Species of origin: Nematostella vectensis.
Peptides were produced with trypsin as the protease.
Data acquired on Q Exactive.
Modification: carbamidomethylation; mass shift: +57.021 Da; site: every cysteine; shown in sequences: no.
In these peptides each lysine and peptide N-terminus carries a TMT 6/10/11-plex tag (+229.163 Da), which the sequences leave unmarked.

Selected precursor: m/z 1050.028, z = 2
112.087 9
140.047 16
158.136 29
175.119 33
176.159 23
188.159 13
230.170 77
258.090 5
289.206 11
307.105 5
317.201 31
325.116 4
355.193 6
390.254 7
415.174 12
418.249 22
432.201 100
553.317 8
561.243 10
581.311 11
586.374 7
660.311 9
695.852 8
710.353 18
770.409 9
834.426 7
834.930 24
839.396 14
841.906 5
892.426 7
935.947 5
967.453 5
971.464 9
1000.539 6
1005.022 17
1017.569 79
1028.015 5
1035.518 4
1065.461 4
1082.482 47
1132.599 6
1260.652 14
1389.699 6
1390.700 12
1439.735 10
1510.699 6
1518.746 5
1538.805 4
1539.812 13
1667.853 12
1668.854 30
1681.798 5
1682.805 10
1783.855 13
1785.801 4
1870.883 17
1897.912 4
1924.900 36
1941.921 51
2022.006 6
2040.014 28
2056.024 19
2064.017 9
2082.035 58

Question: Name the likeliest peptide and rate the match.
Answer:
- STYEEQDKVEPCR | 99%

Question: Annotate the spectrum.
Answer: 175.119 = y1, 432.201 = y3, 561.243 = y4, 660.311 = y5, 1017.569 = y6, 1132.599 = y7, 1260.652 = y8, 1389.699 = y9, 1518.746 = y10, 1681.798 = y11, 317.201 = b1, 418.249 = b2, 581.311 = b3, 710.353 = b4, 839.396 = b5, 967.453 = b6, 1082.482 = b7, 1439.735 = b8, 1538.805 = b9, 1667.853 = b10, 834.426 = b10++, 415.174 = y3-NH3, 1000.539 = y6-NH3, 1065.461 = b7-NH3, 289.206 = a1, 390.254 = a2, 553.317 = a3, 258.090 = PC internal, 586.374 = KVE internal, 112.087 = imm. R-NH3, 230.170 = tag ion

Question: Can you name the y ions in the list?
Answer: y1, y3, y4, y5, y6, y7, y8, y9, y10 and y11.

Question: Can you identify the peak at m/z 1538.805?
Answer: Ion b9 is the peak at m/z 1538.805: the first 9 residues (STYEEQDKV), charge 1+.

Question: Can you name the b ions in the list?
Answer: b1, b2, b3, b4, b5, b6, b7, b8, b9 and b10.

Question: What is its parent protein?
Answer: Mitochondrial-processing peptidase subunit beta (NEMVEDRAFT_v1g168160, A7S9Y6), residues 262 to 274.